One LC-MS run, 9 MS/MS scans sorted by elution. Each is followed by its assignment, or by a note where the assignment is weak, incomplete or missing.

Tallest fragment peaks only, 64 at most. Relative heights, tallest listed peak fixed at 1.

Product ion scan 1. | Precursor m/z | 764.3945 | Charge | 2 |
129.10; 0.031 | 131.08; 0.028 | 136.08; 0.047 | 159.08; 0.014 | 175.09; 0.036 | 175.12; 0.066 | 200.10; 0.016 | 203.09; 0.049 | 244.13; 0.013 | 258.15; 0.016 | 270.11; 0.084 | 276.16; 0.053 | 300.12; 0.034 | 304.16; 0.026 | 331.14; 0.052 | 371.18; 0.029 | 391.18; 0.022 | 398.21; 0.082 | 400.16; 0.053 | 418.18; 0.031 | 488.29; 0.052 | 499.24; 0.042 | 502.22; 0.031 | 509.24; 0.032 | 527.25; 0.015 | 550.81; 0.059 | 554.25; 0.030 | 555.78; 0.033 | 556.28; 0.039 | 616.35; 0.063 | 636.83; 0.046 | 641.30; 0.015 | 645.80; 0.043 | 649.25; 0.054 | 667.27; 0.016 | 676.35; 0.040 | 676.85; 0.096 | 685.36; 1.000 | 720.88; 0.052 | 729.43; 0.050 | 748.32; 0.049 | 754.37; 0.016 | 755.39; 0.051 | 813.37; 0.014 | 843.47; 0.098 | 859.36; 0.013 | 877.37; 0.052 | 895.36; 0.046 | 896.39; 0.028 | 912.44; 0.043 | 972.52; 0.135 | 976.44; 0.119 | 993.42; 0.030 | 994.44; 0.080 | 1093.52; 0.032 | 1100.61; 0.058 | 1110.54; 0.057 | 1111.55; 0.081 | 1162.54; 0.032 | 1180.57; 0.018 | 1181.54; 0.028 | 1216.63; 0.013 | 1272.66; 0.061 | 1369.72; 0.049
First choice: SAPGDKENLQALER
Probability: 99%
Other candidates: none found
Peak assignments: 175.12 (y1) | 304.16 (y2) | 488.29 (y4) | 616.35 (y5) | 729.43 (y6) | 843.47 (y7) | 972.52 (y8) | 1100.61 (y9) | 550.81 (y9²⁺) | 1272.66 (y11) | 636.83 (y11²⁺) | 1369.72 (y12) | 685.36 (y12²⁺) | 720.88 (y13²⁺) | 159.08 (b2) | 556.28 (b6) | 1111.55 (b11) | 676.35 (y12-H2O²⁺) | 676.85 (y12-NH3²⁺) | 391.18 (b8-H2O²⁺) | 131.08 (a2) | 755.39 (p-H2O²⁺) | 200.10 (internal-QA) | 244.13 (internal-DK) | 258.15 (internal-KE) | 270.11 (internal-PGD) | 398.21 (internal-PGDK) | 527.25 (internal-PGDKE) | 641.30 (internal-PGDKEN)

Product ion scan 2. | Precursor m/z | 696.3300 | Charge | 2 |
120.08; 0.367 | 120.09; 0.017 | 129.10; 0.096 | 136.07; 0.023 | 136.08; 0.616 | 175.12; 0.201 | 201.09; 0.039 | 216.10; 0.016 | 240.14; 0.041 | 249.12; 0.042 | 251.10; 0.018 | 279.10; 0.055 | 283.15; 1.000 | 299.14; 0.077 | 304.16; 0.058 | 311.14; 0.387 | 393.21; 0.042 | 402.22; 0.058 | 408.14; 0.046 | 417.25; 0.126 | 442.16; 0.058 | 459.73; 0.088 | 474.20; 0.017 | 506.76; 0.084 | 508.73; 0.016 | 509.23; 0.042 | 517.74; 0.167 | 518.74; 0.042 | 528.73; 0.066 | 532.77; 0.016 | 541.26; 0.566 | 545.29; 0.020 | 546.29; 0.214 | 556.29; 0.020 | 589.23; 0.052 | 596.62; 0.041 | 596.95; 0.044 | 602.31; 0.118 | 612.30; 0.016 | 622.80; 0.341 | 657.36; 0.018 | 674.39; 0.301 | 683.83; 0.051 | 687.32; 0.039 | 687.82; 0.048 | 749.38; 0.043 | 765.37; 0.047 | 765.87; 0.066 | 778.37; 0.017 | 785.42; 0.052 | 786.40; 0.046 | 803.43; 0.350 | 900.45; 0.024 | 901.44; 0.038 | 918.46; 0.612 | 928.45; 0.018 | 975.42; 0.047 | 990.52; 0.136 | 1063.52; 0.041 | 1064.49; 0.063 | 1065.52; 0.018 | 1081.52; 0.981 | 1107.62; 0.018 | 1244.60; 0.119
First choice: FYYDEKEIER
Probability: 99%
Other candidates: none found
Peak assignments: 175.12 (y1) | 304.16 (y2) | 417.25 (y3) | 546.29 (y4) | 674.39 (y5) | 803.43 (y6) | 402.22 (y6²⁺) | 918.46 (y7) | 459.73 (y7²⁺) | 1081.52 (y8) | 541.26 (y8²⁺) | 622.80 (y9²⁺) | 311.14 (b2) | 474.20 (b3) | 589.23 (b4) | 975.42 (b7) | 657.36 (y5-NH3) | 785.42 (y6-H2O) | 786.40 (y6-NH3) | 393.21 (y6-H2O²⁺) | 900.45 (y7-H2O) | 901.44 (y7-NH3) | 1063.52 (y8-H2O) | 1064.49 (y8-NH3) | 283.15 (a2) | 687.32 (p-H2O²⁺) | 687.82 (p-NH3²⁺) | 251.10 (internal-YD-CO) | 279.10 (internal-YD) | 408.14 (internal-YDE) | 442.16 (internal-YYD) | 120.08 (F immonium) | 136.08 (Y immonium)

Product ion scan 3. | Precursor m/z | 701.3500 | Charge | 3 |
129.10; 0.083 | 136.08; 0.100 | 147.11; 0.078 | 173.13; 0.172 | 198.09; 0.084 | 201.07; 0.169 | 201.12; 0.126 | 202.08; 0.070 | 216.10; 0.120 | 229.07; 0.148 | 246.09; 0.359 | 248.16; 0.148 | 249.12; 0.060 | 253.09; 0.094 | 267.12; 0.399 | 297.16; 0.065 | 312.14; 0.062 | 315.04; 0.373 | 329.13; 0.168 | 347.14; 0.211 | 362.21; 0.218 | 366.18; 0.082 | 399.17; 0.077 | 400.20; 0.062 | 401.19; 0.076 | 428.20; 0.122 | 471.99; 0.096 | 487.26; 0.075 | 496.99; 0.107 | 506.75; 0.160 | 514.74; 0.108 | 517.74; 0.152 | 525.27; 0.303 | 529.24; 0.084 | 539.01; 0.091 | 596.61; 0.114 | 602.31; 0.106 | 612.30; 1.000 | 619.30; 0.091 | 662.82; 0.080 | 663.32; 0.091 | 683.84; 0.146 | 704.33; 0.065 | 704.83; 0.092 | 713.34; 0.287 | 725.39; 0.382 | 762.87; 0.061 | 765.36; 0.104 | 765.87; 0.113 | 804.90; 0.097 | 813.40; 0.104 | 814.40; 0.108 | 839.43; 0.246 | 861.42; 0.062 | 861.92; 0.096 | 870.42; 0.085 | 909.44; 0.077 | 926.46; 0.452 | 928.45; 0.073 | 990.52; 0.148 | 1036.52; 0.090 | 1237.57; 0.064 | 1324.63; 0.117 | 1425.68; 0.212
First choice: LERM(+15.99)NTVTSKSNLSYNTK
Probability: 90%
Other candidates: none found
Peak assignments: 147.11 (y1) | 248.16 (y2) | 362.21 (y3) | 525.27 (y4) | 612.30 (y5) | 725.39 (y6) | 839.43 (y7) | 926.46 (y8) | 129.10 (y1-H2O) | 909.44 (y8-NH3) | 529.24 (b4-NH3) | 136.08 (Y immonium)

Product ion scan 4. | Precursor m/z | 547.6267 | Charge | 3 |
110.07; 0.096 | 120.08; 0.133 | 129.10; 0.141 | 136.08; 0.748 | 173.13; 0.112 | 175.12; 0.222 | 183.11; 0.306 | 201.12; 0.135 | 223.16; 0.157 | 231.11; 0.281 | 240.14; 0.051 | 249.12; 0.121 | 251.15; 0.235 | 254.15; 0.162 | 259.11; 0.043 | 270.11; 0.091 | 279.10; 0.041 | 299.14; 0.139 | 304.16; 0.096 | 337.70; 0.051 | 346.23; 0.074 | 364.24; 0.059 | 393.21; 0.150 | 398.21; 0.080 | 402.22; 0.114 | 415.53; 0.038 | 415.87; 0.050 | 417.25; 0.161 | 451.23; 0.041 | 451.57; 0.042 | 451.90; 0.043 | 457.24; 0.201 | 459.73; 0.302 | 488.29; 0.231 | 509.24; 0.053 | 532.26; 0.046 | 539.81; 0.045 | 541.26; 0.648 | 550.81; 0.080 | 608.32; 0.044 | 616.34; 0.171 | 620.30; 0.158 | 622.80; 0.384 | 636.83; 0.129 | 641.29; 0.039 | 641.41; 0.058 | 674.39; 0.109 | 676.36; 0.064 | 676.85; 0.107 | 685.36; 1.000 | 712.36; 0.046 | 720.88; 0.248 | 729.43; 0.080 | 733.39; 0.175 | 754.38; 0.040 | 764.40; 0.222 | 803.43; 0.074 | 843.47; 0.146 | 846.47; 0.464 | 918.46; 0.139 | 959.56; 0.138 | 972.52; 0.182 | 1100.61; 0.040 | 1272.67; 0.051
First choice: ISAPGDKENLQALER
Probability: 99%
Other candidates: none found
Peak assignments: 175.12 (y1) | 304.16 (y2) | 417.25 (y3) | 488.29 (y4) | 616.34 (y5) | 729.43 (y6) | 843.47 (y7) | 972.52 (y8) | 1100.61 (y9) | 550.81 (y9²⁺) | 608.32 (y10²⁺) | 1272.67 (y11) | 636.83 (y11²⁺) | 685.36 (y12²⁺) | 457.24 (y12³⁺) | 720.88 (y13²⁺) | 764.40 (y14²⁺) | 201.12 (b2) | 541.26 (b6) | 676.36 (y12-H2O²⁺) | 676.85 (y12-NH3²⁺) | 712.36 (y13-NH3²⁺) | 183.11 (b2-H2O) | 254.15 (b3-H2O) | 173.13 (a2) | 270.11 (internal-PGD) | 398.21 (internal-PGDK) | 641.29 (internal-PGDKEN)

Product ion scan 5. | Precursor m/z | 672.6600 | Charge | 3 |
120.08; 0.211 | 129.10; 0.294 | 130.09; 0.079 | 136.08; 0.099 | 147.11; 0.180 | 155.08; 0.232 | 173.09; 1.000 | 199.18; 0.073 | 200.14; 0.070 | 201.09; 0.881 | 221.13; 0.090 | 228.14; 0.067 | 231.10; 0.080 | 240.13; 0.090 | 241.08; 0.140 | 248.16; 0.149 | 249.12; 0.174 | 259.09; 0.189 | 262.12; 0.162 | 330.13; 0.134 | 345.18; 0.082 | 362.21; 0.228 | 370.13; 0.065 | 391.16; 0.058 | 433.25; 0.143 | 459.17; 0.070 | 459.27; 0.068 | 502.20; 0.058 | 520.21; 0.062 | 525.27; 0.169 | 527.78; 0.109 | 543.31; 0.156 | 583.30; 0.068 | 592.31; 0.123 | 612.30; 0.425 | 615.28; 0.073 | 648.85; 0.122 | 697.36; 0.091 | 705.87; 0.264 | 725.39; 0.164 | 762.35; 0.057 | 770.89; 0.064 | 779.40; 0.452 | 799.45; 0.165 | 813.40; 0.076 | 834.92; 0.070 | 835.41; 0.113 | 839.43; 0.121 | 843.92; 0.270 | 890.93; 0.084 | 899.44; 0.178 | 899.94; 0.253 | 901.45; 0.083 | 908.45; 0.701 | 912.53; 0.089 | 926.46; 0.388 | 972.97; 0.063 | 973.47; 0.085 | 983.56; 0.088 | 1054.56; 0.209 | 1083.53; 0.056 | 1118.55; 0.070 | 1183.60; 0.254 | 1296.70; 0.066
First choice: (+43.01)-ERMNTVTSKSNLSYNTK
Probability: 90%
Other candidates: none found
Peak assignments: 147.11 (y1) | 248.16 (y2) | 362.21 (y3) | 525.27 (y4) | 612.30 (y5) | 725.39 (y6) | 839.43 (y7) | 926.46 (y8) | 1054.56 (y9) | 527.78 (y9²⁺) | 129.10 (y1-H2O) | 130.09 (y1-NH3) | 345.18 (y3-NH3) | 173.09 (y3-NH3²⁺) | 908.45 (y8-H2O) | 835.41 (y15-H2O²⁺) | 136.08 (Y immonium)

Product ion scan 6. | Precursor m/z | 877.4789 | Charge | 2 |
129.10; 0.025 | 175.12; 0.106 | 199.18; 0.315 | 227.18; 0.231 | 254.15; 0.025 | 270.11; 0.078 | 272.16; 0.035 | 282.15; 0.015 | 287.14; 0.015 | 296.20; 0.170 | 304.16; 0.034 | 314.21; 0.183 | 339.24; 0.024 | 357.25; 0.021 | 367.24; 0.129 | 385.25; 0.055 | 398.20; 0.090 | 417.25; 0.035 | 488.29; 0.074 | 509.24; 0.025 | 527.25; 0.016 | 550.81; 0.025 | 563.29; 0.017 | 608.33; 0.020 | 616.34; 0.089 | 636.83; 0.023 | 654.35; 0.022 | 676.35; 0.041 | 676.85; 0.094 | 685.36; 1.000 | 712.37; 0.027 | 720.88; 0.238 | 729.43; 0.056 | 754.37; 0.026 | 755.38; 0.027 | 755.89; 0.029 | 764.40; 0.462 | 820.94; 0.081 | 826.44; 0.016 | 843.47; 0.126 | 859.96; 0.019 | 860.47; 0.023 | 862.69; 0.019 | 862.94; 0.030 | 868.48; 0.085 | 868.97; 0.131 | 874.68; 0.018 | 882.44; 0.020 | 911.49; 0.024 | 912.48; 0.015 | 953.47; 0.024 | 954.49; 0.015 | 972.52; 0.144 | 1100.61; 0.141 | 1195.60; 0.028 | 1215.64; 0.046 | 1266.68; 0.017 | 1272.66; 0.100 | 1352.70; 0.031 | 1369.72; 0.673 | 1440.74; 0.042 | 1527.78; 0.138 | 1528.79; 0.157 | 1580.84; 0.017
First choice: LISAPGDKENLQALER
Probability: 99%
Other candidates: none found
Peak assignments: 175.12 (y1) | 304.16 (y2) | 417.25 (y3) | 488.29 (y4) | 616.34 (y5) | 729.43 (y6) | 843.47 (y7) | 972.52 (y8) | 1100.61 (y9) | 550.81 (y9²⁺) | 1215.64 (y10) | 608.33 (y10²⁺) | 1272.66 (y11) | 636.83 (y11²⁺) | 1369.72 (y12) | 685.36 (y12²⁺) | 1440.74 (y13) | 720.88 (y13²⁺) | 1527.78 (y14) | 764.40 (y14²⁺) | 820.94 (y15²⁺) | 227.18 (b2) | 314.21 (b3) | 385.25 (b4) | 654.35 (b7) | 911.49 (b9) | 1266.68 (b12) | 287.14 (y2-NH3) | 1352.70 (y12-NH3) | 676.35 (y12-H2O²⁺) | 676.85 (y12-NH3²⁺) | 712.37 (y13-NH3²⁺) | 296.20 (b3-H2O) | 367.24 (b4-H2O) | 199.18 (a2) | 357.25 (a4) | 868.48 (p-H2O²⁺) | 868.97 (p-NH3²⁺) | 254.15 (internal-ISA-H2O) | 270.11 (internal-PGD) | 272.16 (internal-ISA) | 398.20 (internal-PGDK) | 527.25 (internal-PGDKE) | 1528.79 (y14 iso1)

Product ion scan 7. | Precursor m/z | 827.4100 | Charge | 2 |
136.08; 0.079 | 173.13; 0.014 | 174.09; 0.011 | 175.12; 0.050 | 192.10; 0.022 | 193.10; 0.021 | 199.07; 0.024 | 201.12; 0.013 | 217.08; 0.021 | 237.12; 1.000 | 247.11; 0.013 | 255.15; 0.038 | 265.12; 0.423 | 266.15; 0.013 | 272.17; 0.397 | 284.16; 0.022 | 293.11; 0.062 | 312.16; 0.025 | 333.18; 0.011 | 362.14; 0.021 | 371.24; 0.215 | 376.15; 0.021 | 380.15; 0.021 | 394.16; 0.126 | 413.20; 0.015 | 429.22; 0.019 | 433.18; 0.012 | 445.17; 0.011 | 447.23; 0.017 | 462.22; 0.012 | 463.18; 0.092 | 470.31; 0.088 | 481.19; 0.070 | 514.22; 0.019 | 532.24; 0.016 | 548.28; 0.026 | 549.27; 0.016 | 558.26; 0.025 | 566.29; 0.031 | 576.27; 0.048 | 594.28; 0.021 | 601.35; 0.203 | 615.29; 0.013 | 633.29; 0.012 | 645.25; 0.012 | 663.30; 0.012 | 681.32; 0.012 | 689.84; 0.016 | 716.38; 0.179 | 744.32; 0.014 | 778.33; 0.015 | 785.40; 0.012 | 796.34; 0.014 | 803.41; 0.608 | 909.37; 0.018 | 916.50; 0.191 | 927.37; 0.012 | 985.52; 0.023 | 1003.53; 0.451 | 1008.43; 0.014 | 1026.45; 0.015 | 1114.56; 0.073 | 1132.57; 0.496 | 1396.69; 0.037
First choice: Q(+0.98)KTYESLSDMVVPR
Probability: 75%
Other candidates: QKTYESLSDMVVPR isolated at M+1 (15%)
Peak assignments under the best match: 175.12 (y1) | 272.17 (y2) | 371.24 (y3) | 470.31 (y4) | 601.35 (y5) | 716.38 (y6) | 803.41 (y7) | 916.50 (y8) | 1003.53 (y9) | 1132.57 (y10) | 1396.69 (y12) | 255.15 (y2-NH3) | 785.40 (y7-H2O) | 985.52 (y9-H2O) | 1114.56 (y10-H2O) | 689.84 (y12-H2O²⁺) | 633.29 (b5-H2O) | 173.13 (internal-SL-CO) | 199.07 (internal-ES-H2O) | 201.12 (internal-SL) | 217.08 (internal-ES) | 237.12 (internal-TY-CO) | 247.11 (internal-TY-H2O) | 265.12 (internal-TY) | 293.11 (internal-YE) | 362.14 (internal-YES-H2O) | 376.15 (internal-TYE-H2O) | 380.15 (internal-YES) | 394.16 (internal-TYE) | 433.18 (internal-SDMV) | 481.19 (internal-TYES) | 136.08 (Y immonium)

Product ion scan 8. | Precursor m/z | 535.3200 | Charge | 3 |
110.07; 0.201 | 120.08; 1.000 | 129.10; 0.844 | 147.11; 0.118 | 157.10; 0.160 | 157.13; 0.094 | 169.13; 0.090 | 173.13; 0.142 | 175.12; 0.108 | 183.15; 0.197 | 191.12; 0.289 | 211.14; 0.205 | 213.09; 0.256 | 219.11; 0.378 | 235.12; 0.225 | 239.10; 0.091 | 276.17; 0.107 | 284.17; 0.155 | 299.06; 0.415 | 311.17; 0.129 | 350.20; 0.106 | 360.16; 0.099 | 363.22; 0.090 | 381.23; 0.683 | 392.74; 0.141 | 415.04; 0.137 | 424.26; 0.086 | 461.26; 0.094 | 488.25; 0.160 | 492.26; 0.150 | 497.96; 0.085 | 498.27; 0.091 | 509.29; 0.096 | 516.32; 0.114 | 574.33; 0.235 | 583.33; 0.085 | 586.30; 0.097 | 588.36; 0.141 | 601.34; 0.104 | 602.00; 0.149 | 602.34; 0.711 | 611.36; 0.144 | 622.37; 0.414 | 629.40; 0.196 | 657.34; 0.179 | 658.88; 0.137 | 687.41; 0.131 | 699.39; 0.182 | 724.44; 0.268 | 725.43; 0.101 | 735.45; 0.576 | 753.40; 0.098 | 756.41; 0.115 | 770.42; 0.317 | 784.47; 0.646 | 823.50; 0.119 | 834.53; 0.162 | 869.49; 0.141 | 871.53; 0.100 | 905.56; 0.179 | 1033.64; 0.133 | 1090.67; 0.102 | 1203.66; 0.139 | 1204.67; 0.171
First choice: LPVNFQAVLLQPHK
Probability: 99%
Other candidates: none found
Peak assignments: 147.11 (y1) | 284.17 (y2) | 381.23 (y3) | 191.12 (y3²⁺) | 509.29 (y4) | 622.37 (y5) | 735.45 (y6) | 834.53 (y7) | 905.56 (y8) | 1033.64 (y9) | 211.14 (b2) | 424.26 (b4) | 699.39 (b6) | 770.42 (b7) | 869.49 (b8) | 129.10 (y1-H2O) | 363.22 (y3-H2O) | 492.26 (y4-NH3) | 753.40 (b7-NH3) | 183.15 (a2) | 311.17 (internal-PVN) | 586.30 (internal-PVNFQ) | 657.34 (internal-PVNFQA) | 110.07 (H immonium) | 120.08 (F immonium)

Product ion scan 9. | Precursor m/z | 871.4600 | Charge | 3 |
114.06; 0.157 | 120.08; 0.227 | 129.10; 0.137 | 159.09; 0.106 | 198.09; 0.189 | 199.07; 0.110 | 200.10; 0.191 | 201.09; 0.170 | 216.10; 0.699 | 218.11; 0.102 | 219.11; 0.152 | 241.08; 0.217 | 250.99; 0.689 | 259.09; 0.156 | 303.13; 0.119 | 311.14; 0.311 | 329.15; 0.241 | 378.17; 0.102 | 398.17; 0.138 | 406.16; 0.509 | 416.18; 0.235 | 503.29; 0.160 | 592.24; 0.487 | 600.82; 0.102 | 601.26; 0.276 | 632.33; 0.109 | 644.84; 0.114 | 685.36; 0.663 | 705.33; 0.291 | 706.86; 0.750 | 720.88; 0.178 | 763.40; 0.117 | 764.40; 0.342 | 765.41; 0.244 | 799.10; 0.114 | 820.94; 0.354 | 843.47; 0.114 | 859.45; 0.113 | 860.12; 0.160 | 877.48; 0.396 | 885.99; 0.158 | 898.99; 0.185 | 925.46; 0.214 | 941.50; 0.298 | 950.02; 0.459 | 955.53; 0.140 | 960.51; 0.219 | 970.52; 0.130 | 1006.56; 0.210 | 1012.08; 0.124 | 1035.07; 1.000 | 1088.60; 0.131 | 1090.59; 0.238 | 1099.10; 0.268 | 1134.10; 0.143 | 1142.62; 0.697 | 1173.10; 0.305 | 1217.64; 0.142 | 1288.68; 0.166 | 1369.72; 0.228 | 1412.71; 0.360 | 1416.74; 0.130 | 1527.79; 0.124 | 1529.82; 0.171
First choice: (+42.01)-ASQSQGIQQLLQAEKRAAEKVSEA
Probability: 99%
Other candidates: none found
Peak assignments: 960.51 (y9) | 1088.60 (y10) | 1217.64 (y11) | 1288.68 (y12) | 644.84 (y12²⁺) | 1416.74 (y13) | 1529.82 (y14) | 765.41 (y14²⁺) | 885.99 (y16²⁺) | 950.02 (y17²⁺) | 1006.56 (y18²⁺) | 1035.07 (y19²⁺) | 1099.10 (y20²⁺) | 1142.62 (y21²⁺) | 114.06 (b1) | 201.09 (b2) | 329.15 (b3) | 416.18 (b4) | 601.26 (b6) | 600.82 (y11-NH3²⁺) | 877.48 (y16-NH3²⁺) | 941.50 (y17-NH3²⁺) | 1090.59 (y20-NH3²⁺) | 1134.10 (y21-NH3²⁺) | 311.14 (b3-H2O) | 398.17 (b4-H2O) | 198.09 (internal-SQ-H2O) | 200.10 (internal-QA) | 216.10 (internal-SQ) | 303.13 (internal-SQS)

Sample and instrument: Species: Homo sapiens. The spectra were recorded with HCD fragmentation.